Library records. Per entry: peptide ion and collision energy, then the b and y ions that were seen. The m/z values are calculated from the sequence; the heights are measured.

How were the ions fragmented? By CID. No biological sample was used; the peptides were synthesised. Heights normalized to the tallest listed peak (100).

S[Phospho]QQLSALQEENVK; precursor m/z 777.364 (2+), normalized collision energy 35
moz = 246.181 abundance = 1 assignment = y2+
moz = 296.064 abundance = 7 assignment = b2+
moz = 360.224 abundance = 10 assignment = y3+
moz = 424.123 abundance = 32 assignment = b3+
moz = 489.267 abundance = 16 assignment = y4+
moz = 509.264 abundance = 11 assignment = y9++
moz = 537.207 abundance = 35 assignment = b4+
moz = 618.309 abundance = 38 assignment = y5+
moz = 624.239 abundance = 8 assignment = b5+
moz = 629.836 abundance = 18 assignment = y11++
moz = 693.865 abundance = 5 assignment = y12++
moz = 695.276 abundance = 2 assignment = b6+
moz = 746.368 abundance = 47 assignment = y6+
moz = 808.360 abundance = 6 assignment = b7+
moz = 859.452 abundance = 40 assignment = y7+
moz = 930.489 abundance = 40 assignment = y8+
moz = 936.419 abundance = 11 assignment = b8+
moz = 1017.521 abundance = 100 assignment = y9+
moz = 1065.461 abundance = 5 assignment = b9+
moz = 1130.605 abundance = 44 assignment = y10+
moz = 1194.504 abundance = 5 assignment = b10+
moz = 1258.664 abundance = 10 assignment = y11+
moz = 1308.547 abundance = 4 assignment = b11+
moz = 1407.615 abundance = 10 assignment = b12+

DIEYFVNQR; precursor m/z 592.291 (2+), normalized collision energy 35
moz = 175.119 abundance = 5 assignment = y1+
moz = 229.118 abundance = 33 assignment = b2+
moz = 303.178 abundance = 11 assignment = y2+
moz = 332.182 abundance = 5 assignment = y5++
moz = 358.161 abundance = 50 assignment = b3+
moz = 413.714 abundance = 2 assignment = y6++
moz = 417.220 abundance = 92 assignment = y3+
moz = 478.235 abundance = 52 assignment = y7++
moz = 516.289 abundance = 62 assignment = y4+
moz = 521.224 abundance = 57 assignment = b4+
moz = 534.777 abundance = 2 assignment = y8++
moz = 663.357 abundance = 100 assignment = y5+
moz = 668.293 abundance = 39 assignment = b5+
moz = 767.361 abundance = 60 assignment = b6+
moz = 826.421 abundance = 94 assignment = y6+
moz = 881.404 abundance = 8 assignment = b7+
moz = 955.463 abundance = 53 assignment = y7+
moz = 1009.463 abundance = 6 assignment = b8+

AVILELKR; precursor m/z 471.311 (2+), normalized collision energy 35
moz = 171.113 abundance = 12 assignment = b2+
moz = 175.119 abundance = 6 assignment = y1+
moz = 273.174 abundance = 1 assignment = y4++
moz = 284.197 abundance = 16 assignment = b3+
moz = 303.214 abundance = 6 assignment = y2+
moz = 329.716 abundance = 8 assignment = y5++
moz = 386.258 abundance = 100 assignment = y6++
moz = 397.281 abundance = 3 assignment = b4+
moz = 416.298 abundance = 13 assignment = y3+
moz = 435.792 abundance = 9 assignment = y7++
moz = 526.324 abundance = 6 assignment = b5+
moz = 545.341 abundance = 38 assignment = y4+
moz = 639.408 abundance = 5 assignment = b6+
moz = 658.425 abundance = 54 assignment = y5+
moz = 771.509 abundance = 40 assignment = y6+

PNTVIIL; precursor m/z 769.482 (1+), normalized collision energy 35
moz = 313.151 abundance = 11 assignment = b3+
moz = 412.219 abundance = 35 assignment = b4+
moz = 525.303 abundance = 68 assignment = b5+
moz = 558.386 abundance = 2 assignment = y5+
moz = 638.387 abundance = 100 assignment = b6+

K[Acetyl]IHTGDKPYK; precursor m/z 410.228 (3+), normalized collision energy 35
moz = 142.602 abundance = 2 assignment = b2++
moz = 147.113 abundance = 3 assignment = y1+
moz = 204.118 abundance = 1 assignment = y3++
moz = 261.655 abundance = 2 assignment = b4++
moz = 268.166 abundance = 5 assignment = y4++
moz = 284.197 abundance = 6 assignment = b2+
moz = 290.166 abundance = 2 assignment = b5++
moz = 310.176 abundance = 2 assignment = y2+
moz = 347.680 abundance = 2 assignment = b6++
moz = 354.190 abundance = 2 assignment = y6++
moz = 404.714 abundance = 100 assignment = y7++
moz = 421.256 abundance = 6 assignment = b3+
moz = 460.253 abundance = 1 assignment = b8++
moz = 473.243 abundance = 33 assignment = y8++
moz = 522.303 abundance = 2 assignment = b4+
moz = 529.785 abundance = 7 assignment = y9++
moz = 535.324 abundance = 4 assignment = y4+
moz = 541.785 abundance = 9 assignment = b9++
moz = 650.351 abundance = 2 assignment = y5+
moz = 694.352 abundance = 9 assignment = b6+
moz = 707.372 abundance = 2 assignment = y6+
moz = 808.420 abundance = 1 assignment = y7+
moz = 822.447 abundance = 2 assignment = b7+